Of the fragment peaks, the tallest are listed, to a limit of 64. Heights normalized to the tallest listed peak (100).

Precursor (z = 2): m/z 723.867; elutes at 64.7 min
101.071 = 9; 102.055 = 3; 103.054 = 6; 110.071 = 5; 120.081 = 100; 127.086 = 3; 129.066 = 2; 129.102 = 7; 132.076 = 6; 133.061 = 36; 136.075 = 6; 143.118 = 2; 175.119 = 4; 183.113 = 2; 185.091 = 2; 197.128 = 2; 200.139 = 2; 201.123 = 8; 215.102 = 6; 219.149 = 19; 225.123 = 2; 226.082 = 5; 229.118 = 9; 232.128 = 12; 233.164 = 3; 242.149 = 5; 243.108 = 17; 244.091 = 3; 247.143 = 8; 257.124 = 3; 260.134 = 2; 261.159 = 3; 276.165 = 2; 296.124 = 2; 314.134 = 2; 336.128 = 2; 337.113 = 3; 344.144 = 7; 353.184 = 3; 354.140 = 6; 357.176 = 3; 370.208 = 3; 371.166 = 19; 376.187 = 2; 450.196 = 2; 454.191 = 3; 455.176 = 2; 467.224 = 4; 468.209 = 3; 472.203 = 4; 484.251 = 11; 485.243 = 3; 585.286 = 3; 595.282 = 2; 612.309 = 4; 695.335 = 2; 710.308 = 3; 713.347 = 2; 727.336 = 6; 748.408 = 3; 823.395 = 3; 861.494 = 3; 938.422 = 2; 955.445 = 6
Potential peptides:
1. NQQLQDLDLFVN, toss-up, 50%
2. NQQLQDLDIFVN, toss-up, 50%
I/L variants: identical fragment masses.
Measured neutral mass: 1445.719 Da
Annotation, taking the likeliest candidate: 101.071 is Imm-Q | 120.081 is Imm-F | 133.061 is y1 | 201.123 is internal DL-CO | 215.102 is y2-NH3 | 219.149 is internal FV-CO | 226.082 is b2-NH3 | 229.118 is internal DL | 232.128 is y2 | 233.164 is internal LF-CO | 242.149 is internal QL | 243.108 is b2 | 244.091 is internal QD | 247.143 is internal FV | 257.124 is internal QQ | 261.159 is internal LF | 344.144 is internal DLD | 354.140 is b3-NH3 | 357.176 is internal LQD | 370.208 is internal QQL | 371.166 is b3 | 376.187 is internal DLF | 467.224 is b4-NH3 | 472.203 is internal QDLD | 484.251 is b4 | 595.282 is b5-NH3 | 612.309 is b5 | 710.308 is b6-NH3 | 727.336 is b6 | 823.395 is b7-NH3 | 938.422 is b8-NH3 | 955.445 is b8

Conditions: Proteolytic enzyme: trypsin. Precursor fragmentation: HCD.